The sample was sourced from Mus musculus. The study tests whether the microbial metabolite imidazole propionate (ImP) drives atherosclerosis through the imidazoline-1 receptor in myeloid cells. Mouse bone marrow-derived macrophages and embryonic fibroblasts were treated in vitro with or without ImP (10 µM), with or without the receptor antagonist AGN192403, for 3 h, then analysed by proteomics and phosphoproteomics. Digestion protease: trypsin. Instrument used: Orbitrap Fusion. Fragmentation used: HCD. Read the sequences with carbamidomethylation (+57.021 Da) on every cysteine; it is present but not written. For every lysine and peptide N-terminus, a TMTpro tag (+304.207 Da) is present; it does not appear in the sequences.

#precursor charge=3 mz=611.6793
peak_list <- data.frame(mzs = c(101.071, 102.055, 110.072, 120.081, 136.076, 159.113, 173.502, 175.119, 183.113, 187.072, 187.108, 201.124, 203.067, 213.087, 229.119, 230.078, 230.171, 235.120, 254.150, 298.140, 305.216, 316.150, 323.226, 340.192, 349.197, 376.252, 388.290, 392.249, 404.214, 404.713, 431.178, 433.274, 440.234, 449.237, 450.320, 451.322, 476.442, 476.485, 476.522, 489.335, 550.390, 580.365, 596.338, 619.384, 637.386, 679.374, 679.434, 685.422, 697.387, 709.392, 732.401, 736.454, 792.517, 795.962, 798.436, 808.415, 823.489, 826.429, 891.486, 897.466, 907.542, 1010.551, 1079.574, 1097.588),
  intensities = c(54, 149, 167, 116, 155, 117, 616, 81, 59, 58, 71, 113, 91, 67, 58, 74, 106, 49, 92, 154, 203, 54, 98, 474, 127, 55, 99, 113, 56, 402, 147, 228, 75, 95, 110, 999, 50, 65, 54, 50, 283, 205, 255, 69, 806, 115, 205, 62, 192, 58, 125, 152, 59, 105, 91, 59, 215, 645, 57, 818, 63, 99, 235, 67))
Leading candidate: QYTEAISVGEK, almost certain
Molecular formula: C69[13C]14H135N15[15N]4O26; Error: -0.9 ppm; Backbone bonds with an ion: 10 of 10; Source protein: CCR4-NOT transcription complex subunit 10 (Cnot10, Q8BH15); Position in protein: 125-135; Taxon: Mus musculus; Precursor neutral mass: 1832.016 Da
Assigned peaks:
- 451.322: y1
- 897.466: b5
- 637.386: y3
- 826.429: b4
- 596.338: b2
- 1079.574: b7-H2O
- 433.274: b1
- 823.489: y5
- 580.365: y2
- 305.216: tag ion
- 697.387: b3
- 136.076: immonium Y
- 736.454: y4
- 102.055: immonium E
- 159.113: internal SV-CO
- 679.374: b3-H2O
- 201.124: internal IS
- 1010.551: b6
- 798.436: a4
- 187.108: internal SV
- 1097.588: b7
- 808.415: b4-H2O
- 183.113: internal IS-H2O
- 187.072: internal GE
- 101.071: immonium Q